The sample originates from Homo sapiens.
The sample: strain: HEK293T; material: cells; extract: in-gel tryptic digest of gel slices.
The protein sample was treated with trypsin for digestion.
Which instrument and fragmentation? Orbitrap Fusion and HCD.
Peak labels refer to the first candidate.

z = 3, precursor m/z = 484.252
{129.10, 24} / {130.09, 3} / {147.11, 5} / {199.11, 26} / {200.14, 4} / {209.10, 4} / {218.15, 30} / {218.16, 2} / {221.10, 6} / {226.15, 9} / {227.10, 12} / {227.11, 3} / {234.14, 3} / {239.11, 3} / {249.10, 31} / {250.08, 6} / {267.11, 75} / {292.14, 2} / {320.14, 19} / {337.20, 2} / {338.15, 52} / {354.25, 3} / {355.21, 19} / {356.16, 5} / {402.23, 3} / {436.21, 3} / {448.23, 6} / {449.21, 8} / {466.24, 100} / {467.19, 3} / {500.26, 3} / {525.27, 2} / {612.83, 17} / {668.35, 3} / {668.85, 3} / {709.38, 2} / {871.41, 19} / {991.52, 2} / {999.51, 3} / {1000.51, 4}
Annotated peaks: y1-H2O = 129.10, y1-NH3 = 130.09, y1 = 147.11, a2 = 199.11, b2 = 227.10, y2 = 234.14, y4 = 402.23, y8²⁺ = 436.21, y9²⁺ = 500.26, b9²⁺ = 525.27, y11²⁺ = 612.83, y12-H2O²⁺ = 668.35, y12-H2O²⁺ 13C = 668.85, y8 = 871.41, y9 = 999.51
Suggested sequence: PEPKKPEENPASK
Chance of being right: 0.90
Could also be: none
PTMs: none
Molecular formula: C63H103N17O22
Matched intensity: 24%
Species: Homo sapiens
Measured neutral mass: 1449.734 Da
Cleavage: one end was not made by the enzyme
Order not shown by the fragments: P1-E2, P3-K4, P6-N9, P10-A11